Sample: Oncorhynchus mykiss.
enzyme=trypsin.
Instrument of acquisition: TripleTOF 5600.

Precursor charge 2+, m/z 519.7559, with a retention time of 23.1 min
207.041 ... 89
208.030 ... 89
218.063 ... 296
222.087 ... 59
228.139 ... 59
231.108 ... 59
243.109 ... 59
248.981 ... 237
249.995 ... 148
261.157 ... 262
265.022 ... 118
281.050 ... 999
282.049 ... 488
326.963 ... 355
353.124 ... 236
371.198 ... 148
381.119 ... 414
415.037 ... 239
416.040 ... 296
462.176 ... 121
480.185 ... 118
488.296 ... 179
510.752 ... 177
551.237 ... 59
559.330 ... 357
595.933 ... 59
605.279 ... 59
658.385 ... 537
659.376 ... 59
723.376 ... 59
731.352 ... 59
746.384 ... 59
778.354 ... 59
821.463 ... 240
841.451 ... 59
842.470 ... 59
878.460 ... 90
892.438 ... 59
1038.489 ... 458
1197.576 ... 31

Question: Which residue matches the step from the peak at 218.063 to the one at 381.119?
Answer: The peaks are 163.056 apart, matching tyrosine (Y) with residue mass 163.063.

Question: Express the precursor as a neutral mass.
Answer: Using (m/z − 1.00728) × 2, the mass is 1037.497 Da.

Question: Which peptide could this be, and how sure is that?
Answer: C(+57.02)GYVAVQNK, probability 99%

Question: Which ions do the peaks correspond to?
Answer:
  218.063 b2
  261.157 y2
  353.124 a3
  381.119 b3
  462.176 b4-H2O
  480.185 b4
  510.752 precursor-H2O^2+
  551.237 b5
  559.330 y5
  658.385 y6
  778.354 b7
  821.463 y7
  878.460 y8

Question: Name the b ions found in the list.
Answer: b2, b3, b4, b5 and b7.

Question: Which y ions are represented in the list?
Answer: y2, y5, y6, y7 and y8.